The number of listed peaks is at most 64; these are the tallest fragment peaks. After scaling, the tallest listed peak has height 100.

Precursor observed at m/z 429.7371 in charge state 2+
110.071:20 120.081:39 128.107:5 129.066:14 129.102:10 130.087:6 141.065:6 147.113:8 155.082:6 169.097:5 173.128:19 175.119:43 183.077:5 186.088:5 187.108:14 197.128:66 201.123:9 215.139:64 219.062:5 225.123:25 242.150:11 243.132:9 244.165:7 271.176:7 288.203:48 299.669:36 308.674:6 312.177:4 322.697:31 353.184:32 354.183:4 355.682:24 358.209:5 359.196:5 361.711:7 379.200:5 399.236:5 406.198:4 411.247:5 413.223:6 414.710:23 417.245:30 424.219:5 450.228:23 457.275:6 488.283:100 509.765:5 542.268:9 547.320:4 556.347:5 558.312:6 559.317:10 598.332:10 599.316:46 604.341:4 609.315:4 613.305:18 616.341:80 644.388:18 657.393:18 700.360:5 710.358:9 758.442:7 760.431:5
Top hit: ELQAEIR (likely, 80%); or ELQAELR (long shot, 5%); or EIQAEIR (long shot, 5%)
Identified fragments for the leading candidate: 175.119 = y1; 215.139 = a2; 225.123 = b2-H2O; 242.150 = internal LQ; 243.132 = b2; 271.176 = y2-NH3; 288.203 = y2; 299.669 = y5-H2O²⁺; 308.674 = y5²⁺; 353.184 = b3-H2O; 399.236 = y3-H2O; 417.245 = y3; 424.219 = b4-H2O; 488.283 = y4; 598.332 = y5-H2O; 599.316 = y5-NH3; 616.341 = y5

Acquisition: Sample organism: Rattus norvegicus. Conditions of this sample: strain: BXH6 recombinant inbred; material: liver; genotype: wild type. The protein sample was treated with trypsin for digestion. Recorded with HCD fragmentation (instrument: Orbitrap Exploris 480).